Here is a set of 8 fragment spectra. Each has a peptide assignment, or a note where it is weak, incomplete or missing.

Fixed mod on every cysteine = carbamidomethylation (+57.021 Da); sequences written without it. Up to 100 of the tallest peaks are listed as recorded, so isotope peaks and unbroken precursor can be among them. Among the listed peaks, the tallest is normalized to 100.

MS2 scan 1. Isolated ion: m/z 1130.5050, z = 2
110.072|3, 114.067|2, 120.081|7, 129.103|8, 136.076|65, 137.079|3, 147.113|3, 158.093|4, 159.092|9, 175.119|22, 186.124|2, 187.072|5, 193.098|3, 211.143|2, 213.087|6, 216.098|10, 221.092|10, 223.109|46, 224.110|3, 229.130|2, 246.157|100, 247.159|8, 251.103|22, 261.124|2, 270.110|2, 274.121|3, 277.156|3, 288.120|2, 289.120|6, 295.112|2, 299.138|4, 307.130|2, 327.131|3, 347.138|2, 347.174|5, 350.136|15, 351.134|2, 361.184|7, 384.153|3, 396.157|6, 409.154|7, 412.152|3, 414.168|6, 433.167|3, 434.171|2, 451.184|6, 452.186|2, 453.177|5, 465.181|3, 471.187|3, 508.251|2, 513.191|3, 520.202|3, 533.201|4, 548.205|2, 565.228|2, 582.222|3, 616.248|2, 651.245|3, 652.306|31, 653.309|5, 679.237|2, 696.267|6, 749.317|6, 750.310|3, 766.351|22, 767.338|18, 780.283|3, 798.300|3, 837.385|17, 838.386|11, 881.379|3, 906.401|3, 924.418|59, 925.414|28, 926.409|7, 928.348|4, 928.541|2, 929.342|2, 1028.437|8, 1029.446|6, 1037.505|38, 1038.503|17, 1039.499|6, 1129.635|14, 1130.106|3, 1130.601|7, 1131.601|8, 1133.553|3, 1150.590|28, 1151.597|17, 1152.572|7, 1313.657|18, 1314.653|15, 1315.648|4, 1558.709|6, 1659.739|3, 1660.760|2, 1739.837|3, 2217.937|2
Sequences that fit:
- SYYGETNMYLLSANGSFDAR via the M+1 peak: 99%
Mods: none; Formula: C99H143N25O34S; Cleavages seen: 14 of 19; Protein: Eukaryotic translation initiation factor 2A (NCU06099, Q7S5I8); Measured neutral mass: 2258.995 Da (M+1 peak); Stretches of unproven order: S1-Y2, E5-M8, G15-S16
Fragment matches: F immonium = 120.081, Y immonium = 136.076, Y immonium M+1 = 137.079, y(1)-17 = 158.093, y(1) = 175.119, internal-GE = 187.072, internal-YG-28 = 193.098, internal-TN = 216.098, internal-YG = 221.092, a(2) = 223.109, a(2) M+1 = 224.110, y(2)-17 = 229.130, y(2) = 246.157, y(2) M+1 = 247.159, b(2) = 251.103, internal-GET-18 = 270.110, internal-YL = 277.156, internal-GET = 288.120, internal-MY = 295.112, internal-TNM = 347.138, internal-YGE = 350.136, y(3) = 361.184, internal-YYG = 384.153, b(3)-18 = 396.157, internal-NMY = 409.154, b(3) = 414.168, internal-YGET = 451.184, internal-YGET M+1 = 452.186, b(4)-18 = 453.177, b(4) = 471.187, y(4) = 508.251, b(5)-18 = 582.222, y(6) = 652.306, y(6) M+1 = 653.309, y(7)-17 = 749.317, y(7) = 766.351, b(7)-17 = 798.300, y(8) = 837.385, y(8) M+1 = 838.386, y(9)-18 = 906.401, y(9) = 924.418, y(9) M+1 = 925.414, y(9) M+2 = 926.409, b(8)-18 = 928.348, y(10) = 1037.505, y(10) M+1 = 1038.503, y(10) M+2 = 1039.499, y(11)-17 = 1133.553, y(11) = 1150.590, y(11) M+1 = 1151.597, y(12) = 1313.657, y(12) M+1 = 1314.653, y(12) M+2 = 1315.648

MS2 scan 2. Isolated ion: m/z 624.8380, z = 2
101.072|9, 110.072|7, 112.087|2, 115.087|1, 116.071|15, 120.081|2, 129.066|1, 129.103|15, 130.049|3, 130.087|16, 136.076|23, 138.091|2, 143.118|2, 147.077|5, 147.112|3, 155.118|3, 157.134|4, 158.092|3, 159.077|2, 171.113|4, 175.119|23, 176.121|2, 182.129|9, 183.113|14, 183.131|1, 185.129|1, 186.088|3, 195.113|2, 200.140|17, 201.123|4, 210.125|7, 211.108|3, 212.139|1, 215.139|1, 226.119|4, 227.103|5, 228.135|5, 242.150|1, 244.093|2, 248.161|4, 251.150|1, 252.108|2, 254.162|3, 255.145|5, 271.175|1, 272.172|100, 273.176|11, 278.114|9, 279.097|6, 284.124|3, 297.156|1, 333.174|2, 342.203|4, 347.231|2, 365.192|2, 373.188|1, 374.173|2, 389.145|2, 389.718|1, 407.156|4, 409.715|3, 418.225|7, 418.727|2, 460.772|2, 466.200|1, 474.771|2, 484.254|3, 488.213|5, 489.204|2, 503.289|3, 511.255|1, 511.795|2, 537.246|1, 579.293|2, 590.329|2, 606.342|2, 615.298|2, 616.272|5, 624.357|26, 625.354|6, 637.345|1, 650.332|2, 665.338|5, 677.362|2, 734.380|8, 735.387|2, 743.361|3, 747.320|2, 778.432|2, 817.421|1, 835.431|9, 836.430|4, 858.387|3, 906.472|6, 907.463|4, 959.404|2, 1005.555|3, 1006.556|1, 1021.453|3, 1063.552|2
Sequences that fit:
- KADVNHLGLGQP: 99%
Mods: none; Formula: C54H89N17O17; Cleavages seen: 7 of 11; Protein: Pyruvate kinase (ace-8, Q7RVA8); Measured neutral mass: 1247.661 Da; Stretches of unproven order: K1-A2, D3-H6
Fragment matches: Q immonium = 101.072, H immonium = 110.072, y(1) = 116.071, b(2)-18 = 182.129, b(2)-17 = 183.113, b(2)-18 M+1 = 183.131, b(2) = 200.140, y(2)-18 = 226.119, y(2)-17 = 227.103, internal-GLG = 228.135, y(3)-17 = 284.124, b(3)-18 = 297.156, b(6)^2 = 333.174, internal-NHL = 365.192, b(7)^2 = 389.718, b(8)-17^2 = 409.715, b(8)^2 = 418.225, b(8)^2 M+1 = 418.727, b(9)^2 = 474.771, b(10)^2 = 503.289, b(5)-17 = 511.255, a(6) = 637.345, b(6) = 665.338, b(7) = 778.432, b(8)-18 = 817.421, b(8) = 835.431, b(8) M+1 = 836.430, b(10) = 1005.555, b(10) M+1 = 1006.556

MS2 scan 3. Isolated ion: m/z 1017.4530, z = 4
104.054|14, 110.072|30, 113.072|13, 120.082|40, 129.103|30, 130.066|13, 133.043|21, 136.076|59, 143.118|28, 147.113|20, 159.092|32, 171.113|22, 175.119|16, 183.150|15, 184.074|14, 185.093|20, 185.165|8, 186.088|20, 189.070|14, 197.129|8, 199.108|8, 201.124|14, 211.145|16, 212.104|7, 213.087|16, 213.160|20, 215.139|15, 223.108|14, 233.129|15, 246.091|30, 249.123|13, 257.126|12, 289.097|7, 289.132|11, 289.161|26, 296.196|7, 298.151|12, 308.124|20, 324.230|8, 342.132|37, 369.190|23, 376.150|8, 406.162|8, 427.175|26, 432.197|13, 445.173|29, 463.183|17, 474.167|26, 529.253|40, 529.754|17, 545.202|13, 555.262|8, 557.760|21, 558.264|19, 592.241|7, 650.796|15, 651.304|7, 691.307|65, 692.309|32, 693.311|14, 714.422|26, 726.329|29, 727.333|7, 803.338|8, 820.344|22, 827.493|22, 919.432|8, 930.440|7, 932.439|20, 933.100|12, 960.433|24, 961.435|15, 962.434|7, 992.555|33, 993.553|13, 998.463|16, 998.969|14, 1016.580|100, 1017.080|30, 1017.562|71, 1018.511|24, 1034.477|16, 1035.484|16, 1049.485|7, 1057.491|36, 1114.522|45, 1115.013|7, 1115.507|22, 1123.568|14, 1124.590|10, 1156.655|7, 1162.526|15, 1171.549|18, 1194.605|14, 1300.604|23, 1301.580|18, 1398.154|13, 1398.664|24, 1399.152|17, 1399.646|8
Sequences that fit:
- GMGAGACSYGLEDPEDILMTHWTGTIWGPPHGNHENR via the M+3 peak: 90%
Mods: only the fixed ones; Formula: C175H255N51O56S3; Cleavages seen: 13 of 36; Protein: Ubiquitin-conjugating enzyme E2 (NCU10477, A7UWM6); Measured neutral mass: 4065.783 Da (M+3 peak); Stretches of unproven order: G1-M2, A4-D13, P14-T20, H21-I26, G32-N33, H34-E35
Fragment matches: M immonium = 104.054, H immonium = 110.072, C(cam) immonium = 133.043, Y immonium = 136.076, W immonium = 159.092, y(1) = 175.119, internal-GAG = 186.088, b(2) = 189.070, b(3) = 246.091, internal-GAGA = 257.126, internal-GAC = 289.097, y(2) = 289.161, internal-SYG = 308.124, internal-EDP = 342.132, b(6)-18 = 427.175, y(7)^2 = 432.197, y(9)^2 = 529.253, y(9)^2 M+1 = 529.754, y(4) = 555.262, y(10)^2 = 557.760, y(10)^2 M+1 = 558.264, y(11)^2 = 650.796, y(6) = 726.329, y(6) M+1 = 727.333, y(24)^3 = 932.439, y(8) = 960.433, y(8) M+1 = 961.435, y(8) M+2 = 962.434, y(17)^2 = 998.463, y(17)^2 M+1 = 998.969, y(9) = 1057.491, y(10) = 1114.522, y(20)-17^2 = 1162.526, y(11) = 1300.604, y(24)^2 = 1398.154, y(24)^2 M+1 = 1398.664

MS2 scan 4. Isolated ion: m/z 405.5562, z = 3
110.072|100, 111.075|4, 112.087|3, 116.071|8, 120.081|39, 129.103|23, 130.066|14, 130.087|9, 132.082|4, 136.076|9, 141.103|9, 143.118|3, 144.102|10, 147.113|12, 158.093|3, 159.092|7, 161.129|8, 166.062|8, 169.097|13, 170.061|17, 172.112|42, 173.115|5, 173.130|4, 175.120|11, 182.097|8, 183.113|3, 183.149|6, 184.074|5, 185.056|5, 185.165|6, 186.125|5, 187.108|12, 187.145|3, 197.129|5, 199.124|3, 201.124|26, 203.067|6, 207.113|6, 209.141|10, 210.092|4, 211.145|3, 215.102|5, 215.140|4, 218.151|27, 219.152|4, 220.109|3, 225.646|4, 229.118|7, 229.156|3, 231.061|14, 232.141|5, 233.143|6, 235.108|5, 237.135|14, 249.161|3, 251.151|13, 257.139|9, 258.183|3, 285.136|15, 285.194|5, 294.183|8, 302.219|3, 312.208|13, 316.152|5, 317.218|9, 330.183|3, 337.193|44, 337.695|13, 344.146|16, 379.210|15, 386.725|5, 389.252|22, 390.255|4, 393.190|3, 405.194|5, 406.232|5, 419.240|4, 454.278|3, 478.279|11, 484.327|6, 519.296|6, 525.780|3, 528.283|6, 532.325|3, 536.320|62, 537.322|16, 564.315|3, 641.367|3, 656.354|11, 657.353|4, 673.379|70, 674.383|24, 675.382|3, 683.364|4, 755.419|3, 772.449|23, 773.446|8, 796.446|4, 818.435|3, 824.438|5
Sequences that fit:
- VDDLVHFSLR(me): 75%
Measured neutral mass: 1213.647 Da
Fragment matches: H immonium = 110.072, H immonium M+1 = 111.075, F immonium = 120.081, internal-SL-28 = 173.130, internal-SL-18 = 183.113, y(3)-18^2 = 186.125, a(2) = 187.108, internal-SL = 201.124, internal-DD-28 = 203.067, internal-FS-28 = 207.113, internal-VH-28 = 209.141, b(2) = 215.102, internal-DL = 229.118, internal-DD = 231.061, internal-FS = 235.108, internal-VH = 237.135, internal-HF-28 = 257.139, internal-HF = 285.136, y(2)-17 = 285.194, y(2) = 302.219, y(5)^2 = 337.193, y(5)^2 M+1 = 337.695, internal-DDL = 344.146, y(6)^2 = 386.725, y(3) = 389.252, y(3) M+1 = 390.255, y(4)-17 = 519.296, y(4) = 536.320, y(4) M+1 = 537.322, y(5)-17 = 656.354, y(5)-17 M+1 = 657.353, y(5) = 673.379, y(5) M+1 = 674.383, y(5) M+2 = 675.382, y(6)-17 = 755.419, y(6) = 772.449, y(6) M+1 = 773.446

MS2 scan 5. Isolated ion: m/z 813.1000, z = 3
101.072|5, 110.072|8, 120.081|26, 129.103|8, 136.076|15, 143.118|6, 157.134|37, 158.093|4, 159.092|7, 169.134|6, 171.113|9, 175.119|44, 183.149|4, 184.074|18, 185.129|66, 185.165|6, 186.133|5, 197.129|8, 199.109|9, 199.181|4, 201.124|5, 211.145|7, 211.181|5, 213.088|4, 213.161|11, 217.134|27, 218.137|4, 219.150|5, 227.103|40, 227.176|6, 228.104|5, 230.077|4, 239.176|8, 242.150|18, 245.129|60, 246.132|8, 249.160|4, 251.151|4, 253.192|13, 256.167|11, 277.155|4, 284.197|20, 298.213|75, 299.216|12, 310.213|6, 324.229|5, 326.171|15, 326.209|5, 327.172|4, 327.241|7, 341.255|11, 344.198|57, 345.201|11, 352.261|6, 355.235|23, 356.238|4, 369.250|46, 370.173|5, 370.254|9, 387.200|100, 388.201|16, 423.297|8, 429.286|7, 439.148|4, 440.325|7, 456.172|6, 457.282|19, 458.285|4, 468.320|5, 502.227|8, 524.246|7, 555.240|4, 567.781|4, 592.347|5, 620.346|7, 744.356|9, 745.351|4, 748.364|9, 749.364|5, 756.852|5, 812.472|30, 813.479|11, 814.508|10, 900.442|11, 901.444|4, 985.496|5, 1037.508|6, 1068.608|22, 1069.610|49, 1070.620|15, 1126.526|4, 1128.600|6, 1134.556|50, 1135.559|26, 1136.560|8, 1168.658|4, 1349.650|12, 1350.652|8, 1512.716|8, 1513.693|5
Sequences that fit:
- ALLAVPFVLYSQPHGVLEDPDR via the M+1 peak: 99%
Mods: none; Formula: C113H174N28O32; Cleavages seen: 13 of 21; Protein: IMP-specific 5'-nucleotidase 1 (isn-1, Q7SDZ1); Measured neutral mass: 2436.278 Da (M+1 peak); Stretches of unproven order: A1-L2, P6-L9, S11-Q12, G15-V16, L17-E18, P20-D21
Fragment matches: Q immonium = 101.072, H immonium = 110.072, F immonium = 120.081, Y immonium = 136.076, internal-AV-28 = 143.118, a(2) = 157.134, y(1)-17 = 158.093, internal-VP-28 = 169.134, internal-AV = 171.113, y(1) = 175.119, b(2) = 185.129, internal-VL-28 = 185.165, b(2) M+1 = 186.133, internal-VP = 197.129, internal-LL-28 = 199.181, internal-DP = 213.088, internal-VL = 213.161, internal-PF-28 = 217.134, internal-PF-28 M+1 = 218.137, internal-LL = 227.176, internal-PF = 245.129, internal-PF M+1 = 246.132, internal-LY-28 = 249.160, internal-LY = 277.155, internal-LAV = 284.197, b(3) = 298.213, b(3) M+1 = 299.216, a(4) = 341.255, internal-VPF = 344.198, internal-VPF M+1 = 345.201, b(4) = 369.250, y(3)-17 = 370.173, b(4) M+1 = 370.254, y(3) = 387.200, y(3) M+1 = 388.201, a(5) = 440.325, internal-PFVL = 457.282, internal-PFVL M+1 = 458.285, b(5) = 468.320, y(4) = 502.227, y(10)^2 = 567.781, internal-PFVLY = 620.346, y(6) = 744.356, y(13)^2 = 756.852, y(8) = 900.442, y(8) M+1 = 901.444, y(9) = 1037.508, y(10) = 1134.556, y(10) M+1 = 1135.559, y(10) M+2 = 1136.560, y(12) = 1349.650, y(12) M+1 = 1350.652, y(13) = 1512.716

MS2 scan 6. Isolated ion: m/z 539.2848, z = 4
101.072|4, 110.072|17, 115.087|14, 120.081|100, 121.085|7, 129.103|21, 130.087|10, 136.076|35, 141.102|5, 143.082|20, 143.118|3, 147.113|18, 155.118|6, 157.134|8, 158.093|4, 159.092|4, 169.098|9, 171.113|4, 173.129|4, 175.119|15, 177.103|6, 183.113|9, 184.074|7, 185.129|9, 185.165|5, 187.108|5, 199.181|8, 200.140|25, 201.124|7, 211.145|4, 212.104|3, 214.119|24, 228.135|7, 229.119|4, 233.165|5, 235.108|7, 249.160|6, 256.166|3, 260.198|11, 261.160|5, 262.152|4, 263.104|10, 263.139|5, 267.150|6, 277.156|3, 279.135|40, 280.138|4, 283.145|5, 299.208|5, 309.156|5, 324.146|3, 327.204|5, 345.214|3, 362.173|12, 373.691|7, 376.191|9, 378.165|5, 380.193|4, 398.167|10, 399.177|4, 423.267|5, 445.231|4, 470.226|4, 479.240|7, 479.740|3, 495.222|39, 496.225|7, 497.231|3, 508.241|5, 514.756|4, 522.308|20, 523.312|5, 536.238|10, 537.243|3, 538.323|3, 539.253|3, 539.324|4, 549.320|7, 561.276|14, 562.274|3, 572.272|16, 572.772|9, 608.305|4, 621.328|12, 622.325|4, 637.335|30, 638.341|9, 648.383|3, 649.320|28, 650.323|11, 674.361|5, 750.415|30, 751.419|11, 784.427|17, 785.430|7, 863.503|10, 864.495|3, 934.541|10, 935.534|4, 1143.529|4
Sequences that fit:
- GFHGHIPPNADLIFDVYLK via the M+1 peak: 99%
Mods: none; Formula: C103H149N25O26; Cleavages seen: 11 of 18; Protein: FK506-binding protein 1B (fkr-3, Q6M981); Measured neutral mass: 2153.110 Da (M+1 peak); Stretches of unproven order: G1-G4, P8-N9, F14-V16
Fragment matches: H immonium = 110.072, F immonium = 120.081, F immonium M+1 = 121.085, y(1)-18 = 129.103, y(1)-17 = 130.087, Y immonium = 136.076, y(1) = 147.113, a(2) = 177.103, y(2) = 260.198, internal-PPN = 309.156, b(3)-18 = 324.146, internal-FDV = 362.173, b(7)^2 = 373.691, internal-DVY = 378.165, internal-PPNA = 380.193, internal-PNAD = 398.167, b(4) = 399.177, y(3) = 423.267, internal-HGHI = 445.231, b(9)^2 = 479.240, b(9)^2 M+1 = 479.740, internal-PPNAD = 495.222, internal-PPNAD M+1 = 496.225, internal-PPNAD M+2 = 497.231, a(5) = 508.241, b(10)^2 = 514.756, b(5) = 536.238, b(5) M+1 = 537.243, b(11)^2 = 572.272, b(11)^2 M+1 = 572.772, internal-PPNADL = 608.305, a(6) = 621.328, b(6) = 649.320, b(6) M+1 = 650.323, y(6) = 784.427, y(6) M+1 = 785.430, b(11) = 1143.529

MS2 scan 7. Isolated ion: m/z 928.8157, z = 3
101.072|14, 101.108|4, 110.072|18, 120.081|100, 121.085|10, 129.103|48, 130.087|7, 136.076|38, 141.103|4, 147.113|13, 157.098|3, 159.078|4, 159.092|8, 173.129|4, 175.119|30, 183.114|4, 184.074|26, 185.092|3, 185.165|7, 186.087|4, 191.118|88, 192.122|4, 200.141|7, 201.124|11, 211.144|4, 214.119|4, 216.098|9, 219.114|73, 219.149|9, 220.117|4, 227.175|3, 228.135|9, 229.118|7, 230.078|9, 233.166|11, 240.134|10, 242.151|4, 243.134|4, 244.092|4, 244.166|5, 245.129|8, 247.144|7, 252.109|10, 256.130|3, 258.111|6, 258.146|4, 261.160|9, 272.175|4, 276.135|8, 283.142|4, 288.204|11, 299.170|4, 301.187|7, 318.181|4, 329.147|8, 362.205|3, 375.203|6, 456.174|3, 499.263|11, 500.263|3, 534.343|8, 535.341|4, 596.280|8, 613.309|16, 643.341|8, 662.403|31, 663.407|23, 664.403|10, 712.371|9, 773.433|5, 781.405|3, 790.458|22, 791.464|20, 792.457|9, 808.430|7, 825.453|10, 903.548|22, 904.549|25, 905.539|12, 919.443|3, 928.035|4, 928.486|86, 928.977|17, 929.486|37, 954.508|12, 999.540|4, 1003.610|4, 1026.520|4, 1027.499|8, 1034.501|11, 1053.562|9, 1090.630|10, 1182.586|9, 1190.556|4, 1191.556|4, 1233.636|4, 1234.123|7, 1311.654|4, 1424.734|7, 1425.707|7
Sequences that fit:
- AFVGGDQGWLSLKLEEVELVNHNTK via the M+1 peak: 95%
- AFVGGDQ(deam)GWLSLKLEEVELVNHNTK: 5%
Deamidation and a 13C precursor both add about 1 Da.
Mods: none; Formula: C125H195N33O39; Cleavages seen: 13 of 24; Protein: NADH-cytochrome b5 reductase 2 (mcr-1, Q7SFY2); Measured neutral mass: 2783.425 Da (M+1 peak); Stretches of unproven order: A1-F2, G5-K13, N23-T24
Fragment matches under the best match: Q immonium = 101.072, K immonium = 101.108, H immonium = 110.072, F immonium = 120.081, F immonium M+1 = 121.085, y(1)-18 = 129.103, y(1)-17 = 130.087, y(1) = 147.113, W immonium = 159.092, a(2) = 191.118, a(2) M+1 = 192.122, internal-VGG = 214.119, b(2) = 219.114, b(2) M+1 = 220.117, internal-GGD = 230.078, b(3) = 318.181, internal-VGGD = 329.147, y(3) = 362.205, b(4) = 375.203, y(4) = 499.263, y(4) M+1 = 500.263, y(5)-17 = 596.280, y(5) = 613.309, y(6) = 712.371, y(7)-17 = 808.430, y(7) = 825.453, prec^3 = 928.486, y(8) = 954.508, y(9) = 1053.562, y(22)^2 = 1233.636, y(11) = 1311.654, y(12) = 1424.734

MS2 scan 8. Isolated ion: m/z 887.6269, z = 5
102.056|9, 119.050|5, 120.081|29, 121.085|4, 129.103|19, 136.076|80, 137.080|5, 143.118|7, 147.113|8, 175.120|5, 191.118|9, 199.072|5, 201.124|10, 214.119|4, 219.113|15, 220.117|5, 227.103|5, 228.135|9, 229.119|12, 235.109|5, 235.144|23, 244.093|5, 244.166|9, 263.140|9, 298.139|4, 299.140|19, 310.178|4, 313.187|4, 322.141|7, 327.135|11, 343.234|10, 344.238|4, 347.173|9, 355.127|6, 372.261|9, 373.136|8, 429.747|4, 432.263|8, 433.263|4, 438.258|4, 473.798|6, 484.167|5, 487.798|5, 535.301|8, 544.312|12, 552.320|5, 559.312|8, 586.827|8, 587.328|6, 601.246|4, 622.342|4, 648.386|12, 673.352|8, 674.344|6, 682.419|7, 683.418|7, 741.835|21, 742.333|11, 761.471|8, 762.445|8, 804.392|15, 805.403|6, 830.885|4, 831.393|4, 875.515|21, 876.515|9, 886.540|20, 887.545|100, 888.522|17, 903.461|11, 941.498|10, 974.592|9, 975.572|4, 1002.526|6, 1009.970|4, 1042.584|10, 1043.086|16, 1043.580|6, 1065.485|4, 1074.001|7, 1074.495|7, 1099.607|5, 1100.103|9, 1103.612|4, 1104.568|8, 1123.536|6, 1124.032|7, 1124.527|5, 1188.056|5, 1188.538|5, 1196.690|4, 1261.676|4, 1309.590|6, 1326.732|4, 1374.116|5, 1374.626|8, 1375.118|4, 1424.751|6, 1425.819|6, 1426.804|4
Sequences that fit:
- INIHGILNVESAYYVEDQEVEEEVKDENGDVVMEGDKPK via the M+1 peak: 98%
Mods: none; Formula: C191H298N48O71S; Cleavages seen: 23 of 38; Protein: Heat shock protein hsp88 (hsp88, O74225); Measured neutral mass: 4433.098 Da (M+1 peak); Stretches of unproven order: I1-N2, I3-G5, S11-A12, Y14-V15, D17-Q18, E21-V24, K25-D30, G35-D36
Fragment matches: E immonium = 102.056, y(1)-18 = 129.103, Y immonium = 136.076, Y immonium M+1 = 137.080, y(1) = 147.113, internal-VE-28 = 201.124, internal-NV = 214.119, b(2) = 228.135, internal-VE = 229.119, internal-AY = 235.109, y(4)-18^2 = 235.144, internal-DQ = 244.093, y(2) = 244.166, internal-YV = 263.140, internal-YY-28 = 299.140, internal-SAY = 322.141, internal-YY = 327.135, internal-EDQ-18 = 355.127, y(3) = 372.261, internal-EDQ = 373.136, b(8)-17^2 = 429.747, b(8)^2 = 438.258, b(9)^2 = 487.798, b(5) = 535.301, y(5) = 544.312, b(10)^2 = 552.320, b(11)-18^2 = 586.827, b(11)-18^2 M+1 = 587.328, b(12)-18^2 = 622.342, b(6) = 648.386, y(6) = 673.352, b(7) = 761.471, y(7) = 804.392, y(15)^2 = 830.885, y(15)^2 M+1 = 831.393, b(8) = 875.515, b(8) M+1 = 876.515, y(8) = 903.461, b(9) = 974.592, y(9) = 1002.526, y(19)-17^2 = 1065.485, y(19)^2 = 1074.001, y(19)^2 M+1 = 1074.495, b(10) = 1103.612, y(20)^2 = 1123.536, y(20)^2 M+1 = 1124.032, y(20)^2 M+2 = 1124.527, y(21)^2 = 1188.056, b(12) = 1261.676, y(23)^2 = 1309.590, y(24)^2 = 1374.116, y(24)^2 M+1 = 1374.626, y(24)^2 M+2 = 1375.118, b(13) = 1424.751

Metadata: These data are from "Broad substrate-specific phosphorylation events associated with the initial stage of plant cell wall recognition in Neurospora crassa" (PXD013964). Biological source: Neurospora crassa. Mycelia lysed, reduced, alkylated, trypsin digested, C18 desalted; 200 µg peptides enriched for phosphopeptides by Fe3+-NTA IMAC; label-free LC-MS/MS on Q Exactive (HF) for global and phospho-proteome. Recorded for this sample: strain: FGSC 2489; genotype: wild type; medium: Vogel's salts, pre-grown on 2% sucrose; treatment: cellobiose; dose: 0.5%; time: 2 minute. Proteolysis: trypsin.